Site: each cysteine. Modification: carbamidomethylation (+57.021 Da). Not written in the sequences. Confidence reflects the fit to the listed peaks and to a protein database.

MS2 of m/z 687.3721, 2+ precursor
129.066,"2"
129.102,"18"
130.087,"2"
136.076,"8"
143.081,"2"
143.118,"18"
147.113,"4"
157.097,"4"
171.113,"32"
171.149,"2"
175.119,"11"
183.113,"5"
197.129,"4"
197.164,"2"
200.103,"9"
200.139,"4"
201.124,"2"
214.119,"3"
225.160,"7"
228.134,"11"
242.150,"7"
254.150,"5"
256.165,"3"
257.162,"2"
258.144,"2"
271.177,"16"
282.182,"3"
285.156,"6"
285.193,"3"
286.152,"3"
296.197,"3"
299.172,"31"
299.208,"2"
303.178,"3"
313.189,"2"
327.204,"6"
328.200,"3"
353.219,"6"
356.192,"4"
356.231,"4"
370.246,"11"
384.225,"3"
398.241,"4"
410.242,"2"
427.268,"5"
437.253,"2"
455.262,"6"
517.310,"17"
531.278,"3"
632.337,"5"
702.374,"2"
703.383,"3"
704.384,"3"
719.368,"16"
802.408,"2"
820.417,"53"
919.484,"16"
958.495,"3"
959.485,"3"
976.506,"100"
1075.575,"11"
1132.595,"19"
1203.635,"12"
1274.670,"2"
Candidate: VAAGVGVTSDTLQR
Certainty: very high
Theoretical neutral mass: 1372.7310 Da; Precursor mass error: -1.0 ppm; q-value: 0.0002; Observed mass: 1372.730 Da
Peaks accounted for:
  175.12 y_1
  303.18 y_2
  517.31 y_4
  632.34 y_5
  719.37 y_6
  820.42 y_7
  919.48 y_8
  976.51 y_9
  1075.58 y_10
  1132.60 y_11
  1203.64 y_12
  1274.67 y_13
  171.11 b_2
  242.15 b_3
  299.17 b_4
  398.24 b_5
  455.26 b_6
  286.15 y_2-NH3
  802.41 y_7-H2O
  959.49 y_9-NH3
  437.25 b_6-H2O
  143.12 a_2
  271.18 a_4
  370.25 a_5
  427.27 a_6
  129.07 AG internal
  129.10 GV-CO internal
  143.08 AA internal
  157.10 GV internal
  183.11 VT-H2O internal
  200.10 AAG internal
  201.12 VT internal
  214.12 GVG internal
  228.13 AGV internal
  256.17 VGV internal
  258.14 GVT internal
  285.16 AGVG internal
  313.19 GVGV internal

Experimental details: The peptides come from proteins digested with trypsin. Instrument: Q Exactive HF, HCD.